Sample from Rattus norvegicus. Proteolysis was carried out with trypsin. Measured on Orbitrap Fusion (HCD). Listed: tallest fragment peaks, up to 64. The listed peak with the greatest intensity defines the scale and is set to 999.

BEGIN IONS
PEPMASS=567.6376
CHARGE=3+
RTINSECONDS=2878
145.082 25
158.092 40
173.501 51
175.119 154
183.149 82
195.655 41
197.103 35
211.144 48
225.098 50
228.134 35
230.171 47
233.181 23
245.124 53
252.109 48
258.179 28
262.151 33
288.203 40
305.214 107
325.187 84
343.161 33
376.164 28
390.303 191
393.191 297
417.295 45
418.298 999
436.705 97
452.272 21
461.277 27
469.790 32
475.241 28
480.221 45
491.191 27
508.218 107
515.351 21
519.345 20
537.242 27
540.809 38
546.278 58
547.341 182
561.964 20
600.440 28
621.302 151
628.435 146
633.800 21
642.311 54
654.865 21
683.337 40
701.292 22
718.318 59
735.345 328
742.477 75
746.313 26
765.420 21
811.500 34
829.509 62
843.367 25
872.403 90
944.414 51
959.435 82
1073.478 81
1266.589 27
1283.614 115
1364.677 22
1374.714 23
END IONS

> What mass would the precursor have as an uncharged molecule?
1699.891 Da, calculated as (m/z − 1.00728) × 3.

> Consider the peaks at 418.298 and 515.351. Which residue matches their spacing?
Delta = 97.053; match: proline (P) (residue mass 97.053).

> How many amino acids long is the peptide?
The peptide has 12 residues.

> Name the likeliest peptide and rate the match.
- [+304.2071]-IPLNSHNLDMSR (99%)

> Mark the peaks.
y1-NH3 = 158.092; y1 = 175.119; internal-PL-CO = 183.149; internal-SH-CO = 197.103; internal-PL = 211.144; internal-SH = 225.098; internal-LN = 228.134; y2-NH3 = 245.124; internal-HN = 252.109; y2 = 262.151; whole tag = 305.214; internal-PLN = 325.187; internal-NLD = 343.161; y3-NH3 = 376.164; a1 = 390.303; y3 = 393.191; b1 = 418.298; y7 2+ = 436.705; y8 2+ = 480.221; y4-NH3 = 491.191; y4 = 508.218; b2 = 515.351; y9 2+ = 537.242; b7 2+ = 540.809; precursor-NH3 3+ = 561.964; a3 = 600.440; y5 = 621.302; b3 = 628.435; y11-NH3 2+ = 633.800; y11 2+ = 642.311; b9 2+ = 654.865; y6-NH3 = 718.318; y6 = 735.345; b4 = 742.477; b5-H2O = 811.500; b5 = 829.509; y7 = 872.403; y8 = 959.435; y9 = 1073.478; y11-NH3 = 1266.589; y11 = 1283.614

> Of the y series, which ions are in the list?
y1, y2, y3, y4, y5, y6, y7, y8, y9 and y11.

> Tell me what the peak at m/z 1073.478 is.
The identity of the m/z 1073.478 peak is y9: the last 9 residues (NSHNLDMSR), charge 1+.